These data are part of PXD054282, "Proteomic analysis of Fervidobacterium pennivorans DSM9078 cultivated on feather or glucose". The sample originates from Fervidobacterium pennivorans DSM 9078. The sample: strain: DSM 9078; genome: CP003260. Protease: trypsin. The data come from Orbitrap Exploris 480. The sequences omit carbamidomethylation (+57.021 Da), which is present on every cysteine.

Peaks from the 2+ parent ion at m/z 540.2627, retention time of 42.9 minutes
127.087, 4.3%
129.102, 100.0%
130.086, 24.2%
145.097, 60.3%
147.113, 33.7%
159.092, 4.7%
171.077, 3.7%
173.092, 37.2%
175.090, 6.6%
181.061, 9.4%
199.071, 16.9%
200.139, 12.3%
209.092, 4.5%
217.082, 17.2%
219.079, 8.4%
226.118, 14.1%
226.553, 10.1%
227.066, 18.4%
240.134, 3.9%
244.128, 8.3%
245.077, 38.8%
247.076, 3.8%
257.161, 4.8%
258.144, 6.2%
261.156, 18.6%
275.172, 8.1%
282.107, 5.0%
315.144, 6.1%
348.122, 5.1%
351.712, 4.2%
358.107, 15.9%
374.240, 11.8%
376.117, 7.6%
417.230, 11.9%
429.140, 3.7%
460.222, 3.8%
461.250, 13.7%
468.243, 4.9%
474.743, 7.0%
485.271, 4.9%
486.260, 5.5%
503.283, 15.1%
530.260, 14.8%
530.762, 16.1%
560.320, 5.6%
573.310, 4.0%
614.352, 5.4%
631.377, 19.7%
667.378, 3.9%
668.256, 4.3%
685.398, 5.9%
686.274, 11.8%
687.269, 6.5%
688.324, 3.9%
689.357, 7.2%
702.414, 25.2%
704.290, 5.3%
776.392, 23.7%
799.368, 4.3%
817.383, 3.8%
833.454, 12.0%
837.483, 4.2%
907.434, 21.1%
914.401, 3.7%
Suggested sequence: TAMSEVWQK
ID confidence: 0.99
Modified residues: none | Molecular formula: C47H74N12O15S | Calculated monoisotopic mass: 1078.5117 Da | Precursor mass error: -0.8 ppm | Matched intensity: 44% | Backbone bonds with an ion: 7 of 8 | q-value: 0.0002 | From protein: Nucleoid-associated protein Ferpe_1091 (Ferpe_1091, H9UCF3) | Location: 92-100 | Species: Fervidobacterium pennivorans | Order taken from the database: T1-A2
Assignments: {"y1-H2O": 129.10, "y1-NH3": 130.09, "a2": 145.10, "y1": 147.11, "Imm-W": 159.09, "b2": 173.09, "y2-H2O": 257.16, "y2-NH3": 258.14, "y2": 275.17, "int MSE": 348.12, "y3": 461.25, "y4": 560.32, "y5": 689.36, "y6": 776.39, "y7": 907.43}